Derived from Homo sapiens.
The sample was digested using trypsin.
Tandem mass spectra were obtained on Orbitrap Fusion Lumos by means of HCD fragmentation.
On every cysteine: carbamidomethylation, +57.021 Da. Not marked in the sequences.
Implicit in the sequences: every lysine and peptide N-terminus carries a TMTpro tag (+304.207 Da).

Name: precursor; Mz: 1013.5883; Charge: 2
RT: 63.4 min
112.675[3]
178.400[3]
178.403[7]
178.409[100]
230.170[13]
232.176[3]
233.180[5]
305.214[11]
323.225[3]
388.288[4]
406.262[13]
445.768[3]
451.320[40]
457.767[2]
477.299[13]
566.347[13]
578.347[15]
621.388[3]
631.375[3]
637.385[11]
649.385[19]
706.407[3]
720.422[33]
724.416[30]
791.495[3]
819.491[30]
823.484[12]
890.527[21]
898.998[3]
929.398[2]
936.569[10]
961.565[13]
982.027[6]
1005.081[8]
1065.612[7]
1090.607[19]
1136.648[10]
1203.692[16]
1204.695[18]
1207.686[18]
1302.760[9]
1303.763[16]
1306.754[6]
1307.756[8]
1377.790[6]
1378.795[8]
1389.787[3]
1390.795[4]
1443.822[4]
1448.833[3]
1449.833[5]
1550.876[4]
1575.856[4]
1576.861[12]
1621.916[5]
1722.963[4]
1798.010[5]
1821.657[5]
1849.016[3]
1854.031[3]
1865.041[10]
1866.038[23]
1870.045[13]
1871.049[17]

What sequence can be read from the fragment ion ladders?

The neutral mass calculated from the precursor m/z 1013.5883 and charge 2+ is 2025.162 Da.

Here is the y series, read from the C-terminus and starting from water plus a proton (19.018):
y1 451.320: +432.302 = K(+304.21)
y2 566.347: +115.027 = D
y3 637.385: +71.038 = A
y4 724.416: +87.031 = S
y5 823.484: +99.068 = V
y6 936.569: +113.085 = L/I
y7 1065.612: +129.043 = E
y8 1136.648: +71.036 = A
y9 1207.686: +71.038 = A
y10 1306.754: +99.068 = V
y11 1377.790: +71.036 = A
y12 1448.833: +71.043 = A
How far from the last y ion to MH+? 577.34 = a gap (could be C(+57.02) + L/I, or S + W, after taking off the terminal +304.21, in either order)

The b series goes from the N-terminus, and its starting value is a proton (1.007):
b1 406.262: +405.255 = T with the terminal +304.21
b2 477.299: +71.037 = A
b3 578.347: +101.048 = T
b4 649.385: +71.038 = A
b5 720.422: +71.037 = A
b6 819.491: +99.069 = V
b7 890.527: +71.036 = A
b8 961.565: +71.038 = A
b9 1090.607: +129.042 = E
b10 1203.692: +113.085 = L/I
b11 1302.760: +99.068 = V
b12 1389.787: +87.027 = S
b(n) 1575.856: +186.069 = a gap (could be W, or A + D, or E + G, in either order)
Last b ion to whole peptide (MH+, less water): 432.30 = K(+304.21)

Record: peptide TATAAVAAELVSADK, matched; mass 2025.160 Da, calculated. The masses do not tell L from I, so that choice is not read from the ladders.

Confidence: very high
Peaks accounted for: y1 (451.320); b5 (720.422); b6 (819.491); y4 (724.416); b7 (890.527); b9 (1090.607); b4 (649.385); b10 isotope (1204.695); y9 (1207.686); b10 (1203.692); b3 (578.347); b1 (406.262); b8 (961.565); b2 (477.299); y2 (566.347); y5 (823.484); y3 (637.385); tag ion (305.214); y6 (936.569); y8 (1136.648); b11 (1302.760); y10 isotope (1307.756); y11 isotope (1378.795); prec-NH3++ (1005.081); y7 (1065.612); y10 (1306.754); y11 (1377.790); y12 isotope (1449.833); b14 (1575.856); b12 isotope (1390.795); y12 (1448.833); b12 (1389.787); a6 (791.495); b4-H2O (631.375); y4-H2O (706.407); a4 (621.388)